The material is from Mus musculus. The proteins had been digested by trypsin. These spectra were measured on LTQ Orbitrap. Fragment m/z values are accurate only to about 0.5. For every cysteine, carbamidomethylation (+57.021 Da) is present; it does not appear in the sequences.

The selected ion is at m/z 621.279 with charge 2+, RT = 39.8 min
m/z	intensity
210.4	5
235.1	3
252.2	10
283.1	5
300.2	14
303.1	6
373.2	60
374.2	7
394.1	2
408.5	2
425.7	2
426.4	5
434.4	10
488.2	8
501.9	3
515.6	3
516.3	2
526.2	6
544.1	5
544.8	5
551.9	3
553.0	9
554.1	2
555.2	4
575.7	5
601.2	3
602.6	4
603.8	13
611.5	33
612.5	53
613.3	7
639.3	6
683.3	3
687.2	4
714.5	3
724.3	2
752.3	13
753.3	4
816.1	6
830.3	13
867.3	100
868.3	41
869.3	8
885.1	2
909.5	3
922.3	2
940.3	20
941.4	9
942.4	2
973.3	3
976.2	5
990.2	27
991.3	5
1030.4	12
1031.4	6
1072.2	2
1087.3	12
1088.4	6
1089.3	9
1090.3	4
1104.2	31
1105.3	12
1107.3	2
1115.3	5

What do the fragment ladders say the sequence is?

The precursor at m/z 621.279, charge 2+, has a neutral mass of 1240.543 Da.

y series, read from the C-terminus, beginning at water plus a proton (19.018):
y(n) 555.2: +536.2 = an unread stretch
y(n) 683.3: +128.1 = K/Q
y(n) 830.3: +147.0 = F
y(n) 990.2: +159.9 = C(+57.02)
y(n) 1104.2: +114.0 = N
Last y -> MH+ (whole peptide): 137.4 = H

The b ladder begins at 1.007 (a proton) and is read from the N-terminus:
b2 252.2: +251.2 = a gap that could be H + N
b(n) 687.2: +435.0 = an unread stretch
b(n) 816.1: +128.9 = E
b(n) 976.2: +160.1 = C(+57.02)
b(n) 1089.3: +113.1 = L/I
From the final b ion to the full peptide (MH+, water subtracted): 134.2 = an unread stretch

Together the steps give HNCF(K/Q)ECL<134.2>, with each open stretch written as its mass. I and L are not distinguished.

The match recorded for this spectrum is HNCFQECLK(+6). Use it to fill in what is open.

Gap 134.2 -> K(+6) (134.115)
The whole peptide comes to 1240.542 Da, against 1240.543 measured.

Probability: 99%
Marked peaks: b2-NH3 = 235.1 | b2 = 252.2 | b3-H2O = 394.1 | y8²⁺ = 553.0 | y4 = 555.2 | precursor-H2O²⁺ = 612.5 | y5 = 683.3 | b5 = 687.2 | b6 = 816.1 | y6 = 830.3 | y7-NH3 = 973.3 | b7 = 976.2 | y7 = 990.2 | y7 M+1 = 991.3 | b8-NH3 = 1072.2 | y8-NH3 = 1087.3 | y8-NH3 M+1 = 1088.4 | b8 = 1089.3 | b8 M+1 = 1090.3 | y8 = 1104.2 | y8 M+1 = 1105.3